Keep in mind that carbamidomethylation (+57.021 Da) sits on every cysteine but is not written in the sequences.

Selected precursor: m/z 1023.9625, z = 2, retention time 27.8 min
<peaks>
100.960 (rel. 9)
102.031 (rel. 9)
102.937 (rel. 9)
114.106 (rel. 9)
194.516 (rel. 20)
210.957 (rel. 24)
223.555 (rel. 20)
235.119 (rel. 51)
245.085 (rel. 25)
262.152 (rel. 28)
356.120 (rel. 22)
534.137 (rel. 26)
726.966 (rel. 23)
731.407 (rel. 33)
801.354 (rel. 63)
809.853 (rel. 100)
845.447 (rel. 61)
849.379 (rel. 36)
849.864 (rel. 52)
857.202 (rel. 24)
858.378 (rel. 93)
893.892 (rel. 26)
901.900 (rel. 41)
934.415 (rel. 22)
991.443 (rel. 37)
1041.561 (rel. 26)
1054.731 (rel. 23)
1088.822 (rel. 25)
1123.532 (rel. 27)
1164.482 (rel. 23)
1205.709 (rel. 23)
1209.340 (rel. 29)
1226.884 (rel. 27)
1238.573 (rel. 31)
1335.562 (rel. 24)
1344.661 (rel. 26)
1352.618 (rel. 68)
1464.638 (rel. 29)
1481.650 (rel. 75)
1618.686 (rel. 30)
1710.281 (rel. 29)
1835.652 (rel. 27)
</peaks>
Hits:
1. MLSPHENDYDNSPTALSR, probability 99%
Matched intensity: 60%
Cleavages seen: 10 of 17
Observed mass: 2045.910 Da
Residues whose order the peaks leave open: M1-L2, Y9-D10, S12-L16, S17-R18
Assignments:
809.853 y14++
858.378 y15++
1481.650 y13
1352.618 y12
801.354 y14-NH3++
845.447 y8
849.864 y15-NH3++
235.119 PH internal
901.900 y16++
849.379 y15-H2O++
731.407 y7
1238.573 y11
1618.686 y14
1464.638 y13-NH3
262.152 y2
1123.532 y10
1335.562 y12-NH3

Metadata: Recorded for this sample: run type: standard. MS/MS fragmentation: HCD. Origin: chemical peptide synthesis.